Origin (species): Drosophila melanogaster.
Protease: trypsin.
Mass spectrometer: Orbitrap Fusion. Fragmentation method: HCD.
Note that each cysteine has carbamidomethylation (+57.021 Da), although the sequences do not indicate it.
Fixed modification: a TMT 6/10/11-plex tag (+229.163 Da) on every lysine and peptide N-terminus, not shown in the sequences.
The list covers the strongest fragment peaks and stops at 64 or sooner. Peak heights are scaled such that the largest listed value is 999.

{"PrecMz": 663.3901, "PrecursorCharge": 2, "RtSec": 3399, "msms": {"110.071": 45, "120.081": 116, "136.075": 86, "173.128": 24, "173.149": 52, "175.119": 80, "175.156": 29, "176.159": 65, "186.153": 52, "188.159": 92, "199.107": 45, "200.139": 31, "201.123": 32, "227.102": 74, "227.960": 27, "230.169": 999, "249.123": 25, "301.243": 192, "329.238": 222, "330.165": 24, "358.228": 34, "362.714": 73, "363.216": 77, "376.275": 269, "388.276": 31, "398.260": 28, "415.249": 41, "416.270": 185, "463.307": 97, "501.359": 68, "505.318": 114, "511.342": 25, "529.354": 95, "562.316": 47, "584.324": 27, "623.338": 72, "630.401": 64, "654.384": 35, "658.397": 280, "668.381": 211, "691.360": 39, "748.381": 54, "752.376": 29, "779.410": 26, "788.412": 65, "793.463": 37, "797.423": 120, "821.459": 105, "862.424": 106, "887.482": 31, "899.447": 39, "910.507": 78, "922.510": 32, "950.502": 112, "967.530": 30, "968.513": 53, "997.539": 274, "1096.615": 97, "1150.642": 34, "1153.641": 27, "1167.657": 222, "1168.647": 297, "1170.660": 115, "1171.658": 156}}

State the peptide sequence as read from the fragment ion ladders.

A neutral mass of 1324.766 Da follows from the precursor at m/z 663.3901 with charge 2+.

y ladder (C-terminus first), start = water + proton (19.018):
y1 376.275: +357.257 = K(+229.16)
y2 505.318: +129.043 = E
y3 668.381: +163.063 = Y
y4 797.423: +129.042 = E
y5 910.507: +113.084 = L/I
y6 997.539: +87.032 = S
MH+ - last y ion: 328.23 = V with the terminal +229.16

b-ion series, N-terminus onward, starting at 1.007 (a proton):
b1 329.238: +328.231 = V with the terminal +229.16
b2 416.270: +87.032 = S
b3 529.354: +113.084 = L/I
b4 658.397: +129.043 = E
b5 821.459: +163.062 = Y
b6 950.502: +129.043 = E
Remainder from the last b ion to MH+ minus water: 357.26 = K(+229.16)

The peptide that matches is VSLEYEK, with a calculated mass of 1324.764 Da. Note that the steps do not separate L from I.

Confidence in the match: 99%
Matched peaks: {"230.169": "tag ion", "658.397": "b4", "997.539": "y6", "376.275": "y1", "329.238": "b1", "668.381": "y3", "301.243": "a1", "416.270": "b2", "797.423": "y4", "505.318": "y2", "950.502": "b6", "821.459": "b5", "529.354": "b3", "136.075": "imm. Y", "910.507": "y5", "501.359": "a3", "630.401": "a4", "793.463": "a5", "654.384": "prec-H2O^2+", "201.123": "internal SL", "922.510": "a6", "388.276": "a2", "398.260": "b2-H2O", "779.410": "y4-H2O", "511.342": "b3-H2O", "173.128": "internal SL-CO", "330.165": "internal SLE"}